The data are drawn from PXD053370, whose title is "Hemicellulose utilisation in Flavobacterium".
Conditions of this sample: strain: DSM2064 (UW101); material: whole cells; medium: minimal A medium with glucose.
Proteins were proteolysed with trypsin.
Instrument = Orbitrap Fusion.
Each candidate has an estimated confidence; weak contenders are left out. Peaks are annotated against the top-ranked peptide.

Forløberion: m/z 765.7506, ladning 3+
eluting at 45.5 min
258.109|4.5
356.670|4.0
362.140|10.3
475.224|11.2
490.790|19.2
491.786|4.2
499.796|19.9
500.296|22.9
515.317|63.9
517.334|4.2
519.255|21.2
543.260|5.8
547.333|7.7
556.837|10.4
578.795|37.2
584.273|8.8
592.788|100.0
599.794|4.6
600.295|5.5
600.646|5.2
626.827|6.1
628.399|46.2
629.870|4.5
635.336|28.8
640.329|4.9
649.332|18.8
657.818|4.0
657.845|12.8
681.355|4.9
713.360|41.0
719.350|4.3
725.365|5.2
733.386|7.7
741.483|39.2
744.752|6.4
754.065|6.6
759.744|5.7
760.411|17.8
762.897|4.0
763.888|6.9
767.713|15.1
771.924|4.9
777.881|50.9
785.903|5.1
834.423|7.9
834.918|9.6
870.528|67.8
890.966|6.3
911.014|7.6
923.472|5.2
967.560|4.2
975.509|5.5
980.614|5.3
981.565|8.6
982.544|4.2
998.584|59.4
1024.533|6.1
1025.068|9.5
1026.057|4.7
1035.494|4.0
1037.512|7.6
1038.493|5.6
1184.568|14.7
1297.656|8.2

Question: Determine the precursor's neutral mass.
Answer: 2294.230 Da, found by subtracting 1.00728 from the m/z and multiplying the difference by 3.

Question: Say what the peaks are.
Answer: 515.317 [y5], 628.399 [y6], 741.483 [y7], 870.528 [y8], 998.584 [y9], 499.796 [y9 2+], 629.870 [y11 2+], 911.014 [y16 2+], 967.560 [y17 2+], 1025.068 [y18 2+], 362.140 [b3], 475.224 [b4], 1037.512 [b9], 519.255 [b9 2+], 1184.568 [b10], 592.788 [b10 2+], 1297.656 [b11], 649.332 [b11 2+], 713.360 [b12 2+], 777.881 [b13 2+], 834.423 [b14 2+], 890.966 [b15 2+], 1024.533 [b18 2+], 981.565 [y9-NH3], 490.790 [y9-H2O 2+], 547.333 [y10-H2O 2+], 584.273 [b10-NH3 2+], 640.329 [b11-H2O 2+], 759.744 [precursor-H2O 3+], 258.109 [int(QE)], 500.296 [y9 2+ iso1], 834.918 [b14 2+ iso1]

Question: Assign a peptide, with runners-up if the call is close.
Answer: VM(ox)DIPHITNFIQELLPAVTK
Certainty: 99%